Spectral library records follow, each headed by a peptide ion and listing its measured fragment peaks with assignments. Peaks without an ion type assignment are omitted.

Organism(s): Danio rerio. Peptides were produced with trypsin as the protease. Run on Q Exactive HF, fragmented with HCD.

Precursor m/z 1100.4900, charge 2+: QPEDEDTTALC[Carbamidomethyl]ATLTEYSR
136.076; 0.035 (imm(Y))
175.120; 0.063 (y1+)
208.109; 0.049 (b2-H2O+)
209.094; 0.055 (b2-NH3+)
226.121; 0.025 (b2+)
227.068; 0.032 (internal ED-H2O)
245.079; 0.058 (internal ED)
262.153; 0.035 (y2+)
338.136; 0.041 (b3-NH3+)
355.166; 0.024 (b3+)
425.214; 0.102 (y3+)
452.181; 0.044 (b4-H2O+)
453.167; 0.131 (b4-NH3+)
554.259; 0.069 (y4+)
581.224; 0.034 (b5-H2O+)
582.203; 0.108 (b5-NH3+)
586.202; 0.024 (internal PEDED)
655.308; 0.118 (y5+)
696.255; 0.072 (b6-H2O+)
697.233; 0.088 (b6-NH3+)
768.396; 0.080 (y6+)
798.283; 0.112 (b7-NH3+)
869.441; 0.133 (y7+)
940.477; 0.131 (y8+)
1082.480; 0.086 (b10-H2O+)
1091.488; 1.000 (precursor-H2O++)
1213.591; 0.282 (y10+)
1284.627; 0.238 (y11+)
1385.680; 0.172 (y12+)
1486.715; 0.120 (y13+)
1601.752; 0.103 (y14+)
1730.807; 0.054 (y15+)
1845.823; 0.027 (y16+)
1974.888; 0.032 (y17+)
Confidence: 99%